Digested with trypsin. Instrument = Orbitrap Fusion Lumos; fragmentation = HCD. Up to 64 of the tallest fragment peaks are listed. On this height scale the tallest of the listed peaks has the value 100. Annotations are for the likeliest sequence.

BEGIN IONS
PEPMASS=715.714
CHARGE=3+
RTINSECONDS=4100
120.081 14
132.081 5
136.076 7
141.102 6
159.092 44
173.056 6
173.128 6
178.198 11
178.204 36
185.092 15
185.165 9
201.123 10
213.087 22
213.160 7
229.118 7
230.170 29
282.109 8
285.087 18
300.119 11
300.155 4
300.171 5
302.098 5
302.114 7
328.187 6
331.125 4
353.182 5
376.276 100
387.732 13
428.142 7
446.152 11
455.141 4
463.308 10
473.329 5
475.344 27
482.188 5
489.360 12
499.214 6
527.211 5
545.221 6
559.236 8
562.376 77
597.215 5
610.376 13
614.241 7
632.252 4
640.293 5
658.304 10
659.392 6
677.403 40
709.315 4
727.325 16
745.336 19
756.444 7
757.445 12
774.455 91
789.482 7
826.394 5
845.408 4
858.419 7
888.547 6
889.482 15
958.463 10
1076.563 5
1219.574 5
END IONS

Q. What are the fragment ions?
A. 376.28: y1 | 774.46: y5 | 562.38: y3 | 159.09: immonium W | 677.40: y4 | 230.17: whole tag | 475.34: y2 | 213.09: internal DP | 745.34: b8 | 727.33: b8-H2O | 185.09: internal DP-CO | 889.48: y6 | 387.73: y5++ | 300.12: internal PDS | 201.12: b2 | 185.17: internal LV-CO | 282.11: internal PDS-H2O | 858.42: b9 | 213.16: internal LV | 229.12: internal DL | 756.44: y5-H2O | 302.11: internal WD | 328.19: internal DLV | 173.13: a2 | 659.39: y4-H2O | 300.17: internal IW | 302.10: internal DAD | 300.16: internal ADL | 331.13: internal GSDA

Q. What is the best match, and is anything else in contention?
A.
#1 ISVGSDADLVIWDPDSVK(tmt) | almost certain

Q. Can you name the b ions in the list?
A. b2, b8 and b9.

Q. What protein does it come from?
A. Dihydropyrimidinase-related protein 2 (Dpysl2, O08553), residues 401 to 418.

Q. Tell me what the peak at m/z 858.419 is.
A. Identity of m/z 858.419: b9 - the first 9 residues (ISVGSDADL), charge 1+.

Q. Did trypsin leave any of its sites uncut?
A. No missed cleavages.